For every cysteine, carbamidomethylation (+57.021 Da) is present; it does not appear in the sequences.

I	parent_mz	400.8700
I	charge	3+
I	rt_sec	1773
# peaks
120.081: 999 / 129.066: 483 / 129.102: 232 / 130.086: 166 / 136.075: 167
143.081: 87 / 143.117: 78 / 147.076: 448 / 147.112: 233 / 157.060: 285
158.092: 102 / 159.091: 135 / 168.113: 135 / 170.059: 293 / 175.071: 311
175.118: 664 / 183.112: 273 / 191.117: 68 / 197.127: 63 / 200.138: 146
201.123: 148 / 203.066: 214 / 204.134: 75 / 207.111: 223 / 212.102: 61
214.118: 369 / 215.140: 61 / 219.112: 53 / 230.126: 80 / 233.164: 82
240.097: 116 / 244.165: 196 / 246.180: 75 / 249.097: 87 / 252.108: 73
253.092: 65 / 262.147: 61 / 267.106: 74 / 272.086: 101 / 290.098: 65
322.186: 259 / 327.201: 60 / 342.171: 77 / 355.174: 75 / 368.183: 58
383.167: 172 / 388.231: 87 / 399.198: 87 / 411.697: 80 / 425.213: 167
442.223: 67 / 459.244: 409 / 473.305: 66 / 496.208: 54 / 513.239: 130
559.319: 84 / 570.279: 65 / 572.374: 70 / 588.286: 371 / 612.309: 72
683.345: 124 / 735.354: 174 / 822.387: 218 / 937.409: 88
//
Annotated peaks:
| m/z | ion |
|---|---|
| 120.08 | imm(F) |
| 147.11 | y1 |
| 129.10 | y1-H2O |
| 130.09 | y1-NH3 |
| 513.24 | y4 |
| 683.35 | y6 |
| 240.10 | b2-H2O |
| 399.20 | y3 |
| 612.31 | y5 |
| 496.21 | y4-NH3 |
First choice: EQLFAVNHDK
Posterior probability: 99%
Precursor error: -4.4 ppm | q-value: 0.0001 | From protein: Presequence protease, mitochondrial (Pitrm1, Q8K411) | Taxon: Mus musculus | Precursor neutral mass: 1199.588 Da | Order not shown by the fragments: E1-F4, H8-D9
Looks chimeric with: SSSDSFEHFR (3+, m/z 400.17): b2 175.07, y1 175.12, y2 322.19, y3 459.24, y4 588.29, y5 735.35, y6 822.39, y7 937.41

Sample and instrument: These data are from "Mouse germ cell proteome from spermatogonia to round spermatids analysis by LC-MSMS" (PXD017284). The origin of the sample is Mus musculus. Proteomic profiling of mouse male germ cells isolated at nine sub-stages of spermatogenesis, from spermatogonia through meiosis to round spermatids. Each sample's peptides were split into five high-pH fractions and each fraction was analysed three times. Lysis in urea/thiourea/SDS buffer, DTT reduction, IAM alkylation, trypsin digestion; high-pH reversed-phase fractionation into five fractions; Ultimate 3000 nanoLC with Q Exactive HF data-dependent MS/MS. Recorded for this sample: material: male germ cells; fraction: fraction 1. The proteins underwent trypsin digestion. For these measurements the instrument was Q Exactive HF and fragmentation was done by HCD.